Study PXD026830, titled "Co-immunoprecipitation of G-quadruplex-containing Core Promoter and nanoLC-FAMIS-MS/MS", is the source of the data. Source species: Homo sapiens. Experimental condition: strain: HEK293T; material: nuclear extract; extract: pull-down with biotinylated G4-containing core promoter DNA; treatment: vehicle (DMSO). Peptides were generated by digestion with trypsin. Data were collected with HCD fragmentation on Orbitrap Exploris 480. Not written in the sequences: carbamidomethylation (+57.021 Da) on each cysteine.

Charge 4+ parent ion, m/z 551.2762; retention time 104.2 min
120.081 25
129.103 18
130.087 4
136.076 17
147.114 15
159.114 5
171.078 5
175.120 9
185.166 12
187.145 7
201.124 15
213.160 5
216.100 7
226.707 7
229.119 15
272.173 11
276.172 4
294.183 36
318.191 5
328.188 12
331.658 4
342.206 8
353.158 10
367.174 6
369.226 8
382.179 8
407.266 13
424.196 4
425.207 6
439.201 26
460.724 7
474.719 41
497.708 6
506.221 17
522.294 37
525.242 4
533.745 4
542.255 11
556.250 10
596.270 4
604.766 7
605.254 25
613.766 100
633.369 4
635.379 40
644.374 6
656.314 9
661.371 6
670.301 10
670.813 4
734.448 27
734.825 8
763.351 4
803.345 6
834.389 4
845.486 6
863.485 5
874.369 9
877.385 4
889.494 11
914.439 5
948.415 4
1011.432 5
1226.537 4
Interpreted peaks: 120.08 is imm. F | 129.10 is y1-H2O | 130.09 is y1-NH3 | 136.08 is imm. Y | 147.11 is y1 | 185.17 is internal VI-CO | 201.12 is internal DL-CO | 213.16 is internal VI | 216.10 is b2 | 229.12 is internal DL | 276.17 is y2-H2O | 294.18 is y2 | 318.19 is y5++ | 328.19 is internal VID | 342.21 is internal LEV | 353.16 is b3 | 382.18 is b7++ | 407.27 is y3 | 424.20 is b4 | 439.20 is b8++ | 474.72 is b9++ | 522.29 is y4 | 525.24 is b5 | 556.25 is b10++ | 604.77 is b11-H2O++ | 605.25 is b11-NH3++ | 613.77 is b11++ | 635.38 is y5 | 670.30 is b12++ | 734.45 is y6 | 734.83 is b13++ | 763.35 is b7 | 845.49 is y7-H2O | 863.49 is y7 | 877.39 is b8 | 1226.54 is b11
ID: NTHATTHNAYDLEVIDIFK
Match confidence: 99%
Also possible: none in contention
Modified residues: none | Elemental formula: C98H148N26O32 | Theoretical neutral mass: 2201.0753 Da | Precursor error: +0.2 ppm | Matched intensity: 76% | Protein match: Poly [ADP-ribose] polymerase 1 (PARP1, P09874) | Protein positions: 820-838 | Protein's organism: Homo sapiens | Measured neutral mass: 2201.076 Da